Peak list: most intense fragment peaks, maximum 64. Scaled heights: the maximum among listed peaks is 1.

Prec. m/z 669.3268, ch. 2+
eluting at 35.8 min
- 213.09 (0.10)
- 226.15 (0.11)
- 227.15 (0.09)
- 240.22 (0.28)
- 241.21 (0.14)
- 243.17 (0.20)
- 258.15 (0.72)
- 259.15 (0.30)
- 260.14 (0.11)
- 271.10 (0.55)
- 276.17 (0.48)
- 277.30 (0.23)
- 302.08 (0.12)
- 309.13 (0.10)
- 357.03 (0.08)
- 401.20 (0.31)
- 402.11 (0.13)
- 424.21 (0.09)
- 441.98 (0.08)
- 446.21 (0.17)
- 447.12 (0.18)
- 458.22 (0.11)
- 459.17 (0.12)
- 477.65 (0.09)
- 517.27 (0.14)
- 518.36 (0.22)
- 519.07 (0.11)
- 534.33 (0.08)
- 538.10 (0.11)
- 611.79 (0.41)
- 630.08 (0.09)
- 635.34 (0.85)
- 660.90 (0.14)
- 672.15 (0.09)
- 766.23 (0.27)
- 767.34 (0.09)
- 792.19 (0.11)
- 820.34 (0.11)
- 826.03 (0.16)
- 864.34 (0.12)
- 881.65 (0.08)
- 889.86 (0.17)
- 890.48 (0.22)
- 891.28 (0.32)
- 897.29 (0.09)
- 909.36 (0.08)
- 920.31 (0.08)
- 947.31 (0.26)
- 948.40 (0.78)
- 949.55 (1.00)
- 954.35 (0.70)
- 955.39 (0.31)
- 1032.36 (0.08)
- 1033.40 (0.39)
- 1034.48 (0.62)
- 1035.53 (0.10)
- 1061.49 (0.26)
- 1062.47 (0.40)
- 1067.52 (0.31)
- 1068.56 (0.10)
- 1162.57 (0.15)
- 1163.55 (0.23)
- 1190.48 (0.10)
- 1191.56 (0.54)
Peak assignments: {"635.34": "y5", "954.35": "y8", "1034.48": "b10", "271.10": "b3", "955.39": "y8 13C", "401.20": "y3", "1067.52": "y9", "766.23": "y6", "1163.55": "b11", "243.17": "a3", "1035.53": "b10 13C", "1068.56": "y9 13C", "424.21": "b5-17", "477.65": "y8^2+", "897.29": "y7", "767.34": "y6 13C", "920.31": "b9-17", "534.33": "y9^2+", "909.36": "a9"}
Potential peptides:
- GNVLGMMPHPER (confident)
PTMs: none | Calculated mass: 1336.6380 Da | Intensity explained: 34% | Cleavages seen: 8 of 11 | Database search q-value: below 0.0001 | Protein match: Phosphoribosylformylglycinamidine synthase subunit PurQ (purQ, P12041) | Taxon: Bacillus subtilis | Neutral mass: 1336.639 Da

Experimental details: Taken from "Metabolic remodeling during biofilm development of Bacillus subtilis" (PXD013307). Sample species: Bacillus subtilis subsp. subtilis NCIB 3610 = ATCC 6051 = DSM 10. Sample conditions: strain: NCIB 3610; material: pellicle biofilm cells; time: 32 h. The protease used was trypsin. Which fragmentation method? HCD. Low-resolution MS/MS; allow 0.5 m/z on fragment masses.